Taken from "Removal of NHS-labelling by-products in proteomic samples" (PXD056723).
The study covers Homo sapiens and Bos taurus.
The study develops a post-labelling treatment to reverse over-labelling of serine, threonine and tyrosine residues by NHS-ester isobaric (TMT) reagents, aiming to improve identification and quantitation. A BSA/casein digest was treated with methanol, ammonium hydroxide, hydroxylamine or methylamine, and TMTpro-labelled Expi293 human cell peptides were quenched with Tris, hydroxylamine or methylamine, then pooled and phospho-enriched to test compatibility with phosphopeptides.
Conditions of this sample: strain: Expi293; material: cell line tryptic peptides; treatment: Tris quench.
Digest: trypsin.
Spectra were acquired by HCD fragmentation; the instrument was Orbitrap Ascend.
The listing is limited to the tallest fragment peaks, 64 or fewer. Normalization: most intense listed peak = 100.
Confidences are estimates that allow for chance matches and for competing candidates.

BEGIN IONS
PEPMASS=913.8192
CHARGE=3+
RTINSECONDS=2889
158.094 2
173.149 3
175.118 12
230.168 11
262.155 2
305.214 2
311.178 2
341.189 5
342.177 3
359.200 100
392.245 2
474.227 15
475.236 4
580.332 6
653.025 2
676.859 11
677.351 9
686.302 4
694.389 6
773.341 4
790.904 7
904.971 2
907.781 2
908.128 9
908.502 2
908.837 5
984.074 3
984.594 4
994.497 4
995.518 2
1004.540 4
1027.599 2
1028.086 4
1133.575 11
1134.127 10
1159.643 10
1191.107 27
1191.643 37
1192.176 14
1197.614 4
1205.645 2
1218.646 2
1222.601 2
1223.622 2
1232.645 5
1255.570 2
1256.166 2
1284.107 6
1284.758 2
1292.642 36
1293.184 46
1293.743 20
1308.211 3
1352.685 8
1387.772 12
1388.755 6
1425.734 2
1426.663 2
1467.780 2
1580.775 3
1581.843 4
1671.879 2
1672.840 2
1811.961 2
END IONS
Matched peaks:
y1+ 175.118
y2+ 262.155
y3+ 359.200
y4+ 474.227
y6+ 686.302
y7+ 773.341
y8+ 1205.645
y9++ 676.859
y11++ 790.904
b1+ 392.245
b5+ 1159.643
b5++ 580.332
b7+ 1387.772
b7++ 694.389
b9++ 984.074
b10++ 1027.599
y1-NH3+ 158.094
y3-H2O+ 341.189
y3-NH3+ 342.177
tag ion 305.214
Suggested sequence: [TMTpro]-SGK[TMTpro]YDLDFK[TMTpro]SPDDPSR (secure)
Chemical formula: C103[13C]21H194N24[15N]6O38
Precursor error: -12.4 ppm
Intensity explained: 39%
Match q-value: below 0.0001
Precursor neutral mass: 2738.436 Da